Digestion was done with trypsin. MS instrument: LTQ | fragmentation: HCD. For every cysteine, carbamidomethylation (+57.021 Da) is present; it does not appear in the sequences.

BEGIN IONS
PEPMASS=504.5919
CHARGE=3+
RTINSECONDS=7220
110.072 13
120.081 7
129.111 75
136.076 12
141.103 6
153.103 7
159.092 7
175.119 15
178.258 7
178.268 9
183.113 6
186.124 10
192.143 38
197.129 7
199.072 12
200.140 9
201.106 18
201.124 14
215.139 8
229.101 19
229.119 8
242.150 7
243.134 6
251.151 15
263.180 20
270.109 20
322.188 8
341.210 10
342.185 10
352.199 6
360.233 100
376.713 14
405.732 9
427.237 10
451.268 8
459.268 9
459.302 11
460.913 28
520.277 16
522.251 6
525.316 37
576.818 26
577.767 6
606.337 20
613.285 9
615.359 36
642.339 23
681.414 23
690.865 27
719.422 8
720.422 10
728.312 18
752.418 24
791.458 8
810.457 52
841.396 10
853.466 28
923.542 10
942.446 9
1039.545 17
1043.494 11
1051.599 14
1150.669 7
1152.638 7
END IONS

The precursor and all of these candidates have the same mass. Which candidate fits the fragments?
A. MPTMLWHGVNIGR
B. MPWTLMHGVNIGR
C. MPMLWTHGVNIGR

Candidate C. b and y ions with a match: 9 for A, 8 for B and 14 for C.

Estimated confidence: 0.99
Assigned peaks: 110.072 (immonium H) | 159.092 (immonium W) | 175.119 (y1) | 201.106 (a2) | 229.101 (b2) | 342.185 (int(PML)) | 376.713 (y7^2) | 427.237 (y8^2) | 459.268 (y4) | 460.913 (y12^3) | 520.277 (y9^2) | 576.818 (y10^2) | 615.359 (y6) | 642.339 (y11^2) | 690.865 (y12^2) | 752.418 (y7) | 853.466 (y8) | 1039.545 (y9) | 1152.638 (y10)
Likely interfering peptide: LDIETTIDWHDR/3 at m/z 505.25, with 229.119 (b2) | 613.285 (y4) | 728.312 (y5) | 841.396 (y6) | 942.446 (y7) | 1043.494 (y8)